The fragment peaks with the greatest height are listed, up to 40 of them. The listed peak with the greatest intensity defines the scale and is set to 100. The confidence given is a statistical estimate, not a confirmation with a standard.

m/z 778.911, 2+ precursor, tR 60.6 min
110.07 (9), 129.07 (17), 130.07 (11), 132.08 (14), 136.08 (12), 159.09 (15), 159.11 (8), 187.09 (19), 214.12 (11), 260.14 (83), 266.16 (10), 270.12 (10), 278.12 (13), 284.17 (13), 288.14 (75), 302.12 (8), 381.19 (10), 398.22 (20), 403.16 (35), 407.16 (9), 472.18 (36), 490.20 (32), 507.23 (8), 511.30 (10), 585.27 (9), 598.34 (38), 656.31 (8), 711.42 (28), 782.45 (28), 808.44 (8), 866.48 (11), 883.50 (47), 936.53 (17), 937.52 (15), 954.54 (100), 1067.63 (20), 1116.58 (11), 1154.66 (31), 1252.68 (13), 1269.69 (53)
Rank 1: TWDSIATALSLNHK - 99%
Modifications: none | Monoisotopic mass: 1555.7995 Da | Matched intensity: 83% | Precursor neutral mass: 1555.807 Da
Fragment ions: immonium H 110.07, immonium W 159.09, a2 260.14, y2-H2O 266.16, b2-H2O 270.12, y2 284.17, b2 288.14, int WD 302.12, y3-NH3 381.19, y3 398.22, b3 403.16, b4-H2O 472.18, b4 490.20, y4 511.30, b5-H2O 585.27, y5 598.34, b6-H2O 656.31, y6 711.42, y7 782.45, y8-NH3 866.48, y8 883.50, y9-H2O 936.53, y9-NH3 937.52, y9 954.54, y10 1067.63, y11 1154.66, y12 1269.69

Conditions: The specimen is from Homo sapiens. The method of fragmentation was HCD.